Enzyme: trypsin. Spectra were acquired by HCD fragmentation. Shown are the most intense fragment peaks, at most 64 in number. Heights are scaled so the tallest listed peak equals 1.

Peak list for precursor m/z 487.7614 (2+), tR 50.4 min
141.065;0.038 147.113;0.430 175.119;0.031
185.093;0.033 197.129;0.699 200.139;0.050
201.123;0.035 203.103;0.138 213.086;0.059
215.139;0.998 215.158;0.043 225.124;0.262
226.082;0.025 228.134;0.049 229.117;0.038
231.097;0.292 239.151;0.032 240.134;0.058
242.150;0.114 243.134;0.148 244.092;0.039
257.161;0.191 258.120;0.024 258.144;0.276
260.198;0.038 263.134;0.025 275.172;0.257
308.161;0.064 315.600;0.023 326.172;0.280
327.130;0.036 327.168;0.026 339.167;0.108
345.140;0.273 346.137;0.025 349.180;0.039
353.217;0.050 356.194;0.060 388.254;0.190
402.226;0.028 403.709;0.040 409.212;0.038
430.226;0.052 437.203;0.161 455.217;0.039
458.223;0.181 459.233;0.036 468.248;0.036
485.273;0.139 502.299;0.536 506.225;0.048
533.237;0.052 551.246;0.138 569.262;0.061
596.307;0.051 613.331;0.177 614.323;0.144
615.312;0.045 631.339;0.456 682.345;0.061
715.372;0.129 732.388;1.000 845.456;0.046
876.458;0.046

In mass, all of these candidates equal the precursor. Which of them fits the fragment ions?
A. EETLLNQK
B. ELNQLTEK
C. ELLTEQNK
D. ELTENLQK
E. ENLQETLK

D, which is ELTENLQK. b and y ions matched in the spectrum: 4 for A, 4 for B, 4 for C, 7 for D and 4 for E.

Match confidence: 99%
Assigned peaks: y1+ at 147.113 | y2+ at 275.172 | y3+ at 388.254 | y4+ at 502.299 | y5+ at 631.339 | y6+ at 732.388 | b2+ at 243.134 | y2-H2O+ at 257.161 | y2-NH3+ at 258.144 | y4-NH3+ at 485.273 | y5-H2O+ at 613.331 | b2-H2O+ at 225.124 | b3-H2O+ at 326.172 | b4-H2O+ at 455.217 | b5-H2O+ at 569.262 | b6-H2O+ at 682.345 | a2+ at 215.139 | int(NL-CO) at 200.139 | int(TE-CO) at 203.103 | int(TE-H2O) at 213.086 | int(EN-H2O) at 226.082 | int(NL) at 228.134 | int(TE) at 231.097 | int(LQ) at 242.150 | int(EN) at 244.092 | int(TEN-H2O) at 327.130 | int(TEN) at 345.140 | int(NLQ) at 356.194 | int(LTEN) at 458.223